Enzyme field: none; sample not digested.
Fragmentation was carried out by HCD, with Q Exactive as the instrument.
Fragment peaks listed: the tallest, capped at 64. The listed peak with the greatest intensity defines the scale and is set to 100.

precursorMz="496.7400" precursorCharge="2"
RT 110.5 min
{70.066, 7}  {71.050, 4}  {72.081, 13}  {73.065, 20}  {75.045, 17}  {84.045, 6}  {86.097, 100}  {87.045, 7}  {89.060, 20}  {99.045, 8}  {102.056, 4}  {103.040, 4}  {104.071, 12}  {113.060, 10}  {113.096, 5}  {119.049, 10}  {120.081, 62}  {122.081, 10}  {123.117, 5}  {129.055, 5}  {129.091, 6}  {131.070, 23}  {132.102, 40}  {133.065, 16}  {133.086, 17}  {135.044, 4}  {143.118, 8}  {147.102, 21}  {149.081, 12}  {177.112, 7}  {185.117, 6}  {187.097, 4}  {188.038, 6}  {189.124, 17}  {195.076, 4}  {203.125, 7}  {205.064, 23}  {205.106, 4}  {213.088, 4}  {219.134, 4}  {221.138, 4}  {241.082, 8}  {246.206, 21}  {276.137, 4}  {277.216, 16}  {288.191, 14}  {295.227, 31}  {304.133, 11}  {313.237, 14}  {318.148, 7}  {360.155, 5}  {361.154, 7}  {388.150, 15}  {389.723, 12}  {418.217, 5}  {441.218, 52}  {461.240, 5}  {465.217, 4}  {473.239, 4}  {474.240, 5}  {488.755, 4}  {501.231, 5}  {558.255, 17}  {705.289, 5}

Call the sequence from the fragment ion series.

The precursor ion (m/z 496.7400, charge 2+) has a neutral mass of 991.465 Da.

From the C-terminus, the y series, with water plus one proton (19.018) as its origin:
y1 132.102: +113.084 = L/I
y2 189.124: +57.022 = G
y3 288.191: +99.067 = V
Beyond the last y ion, up to the whole peptide (MH+): 704.28 = a gap of unknown composition

b ladder from the N-terminus, baseline proton = 1.007:
b2 241.082: +240.075 = perhaps C + H (order unknown)
b3 388.150: +147.068 = F
b4 501.231: +113.081 = L/I
b5 558.255: +57.024 = G
b6 705.289: +147.034 = M(+15.99)
Step from the last b ion to MH+ less water: 269.17 = perhaps L/I + R (order unknown)

These steps get as far as (240.075 Da)FLGM(+15.99)VGL, leaving the gaps open. L stands for leucine or isoleucine, which have the same mass.

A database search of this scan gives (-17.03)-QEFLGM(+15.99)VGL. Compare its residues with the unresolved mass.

- (-17.03)-QE: calculated 240.075, observed 240.075
Calculated mass 991.468 Da; observed 991.465 Da.

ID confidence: 0.99
Assignments: V immonium = 72.081; a(1) = 84.045; L/I immonium = 86.097; E immonium = 102.056; F immonium = 120.081; y(1) = 132.102; y(2) = 189.124; a(2) = 213.088; b(2) = 241.082; y(3) = 288.191; int GM(+15.99)V = 304.133; int LGM(+15.99) = 318.148; a(3) = 360.155; int GM(+15.99)VG = 361.154; b(3) = 388.150; int FLGM(+15.99) = 465.217; a(4) = 473.239; b(4) = 501.231; b(5) = 558.255; b(6) = 705.289